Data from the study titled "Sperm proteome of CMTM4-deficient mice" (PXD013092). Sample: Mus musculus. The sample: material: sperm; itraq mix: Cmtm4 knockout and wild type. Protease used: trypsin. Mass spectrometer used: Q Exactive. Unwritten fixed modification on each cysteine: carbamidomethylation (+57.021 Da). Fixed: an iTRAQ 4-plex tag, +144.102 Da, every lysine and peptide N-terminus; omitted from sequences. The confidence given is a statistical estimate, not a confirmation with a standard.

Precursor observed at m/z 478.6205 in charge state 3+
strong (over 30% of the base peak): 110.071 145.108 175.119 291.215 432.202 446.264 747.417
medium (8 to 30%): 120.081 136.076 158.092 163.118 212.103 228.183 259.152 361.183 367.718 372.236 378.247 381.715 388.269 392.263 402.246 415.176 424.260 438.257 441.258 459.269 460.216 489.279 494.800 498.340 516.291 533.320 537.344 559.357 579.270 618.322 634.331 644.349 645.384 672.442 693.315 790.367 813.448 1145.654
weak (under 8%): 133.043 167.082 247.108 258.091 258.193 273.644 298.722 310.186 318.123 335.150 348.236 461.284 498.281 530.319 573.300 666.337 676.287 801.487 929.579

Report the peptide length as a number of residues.
10 residues long.

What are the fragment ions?
  175.119 y1
  145.108 whole tag
  381.715 b4++
  438.257 b5++
  537.344 y8++
  158.092 y1-NH3
  559.357 y5
  494.800 b6++
  672.442 y6
  361.183 b2
  801.487 y7
  530.319 b7++

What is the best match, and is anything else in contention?
TDKELIATVR
Probability: 90%

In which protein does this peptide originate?
Flotillin-2 (Flot2, Q60634), residues 278 to 287.

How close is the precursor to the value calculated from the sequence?
The calculated m/z equals 478.6237; accordingly, the error equals -6.7 ppm.

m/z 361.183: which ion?
The m/z 361.183 peak is b2, meaning the first 2 residues (TD), charge 1+.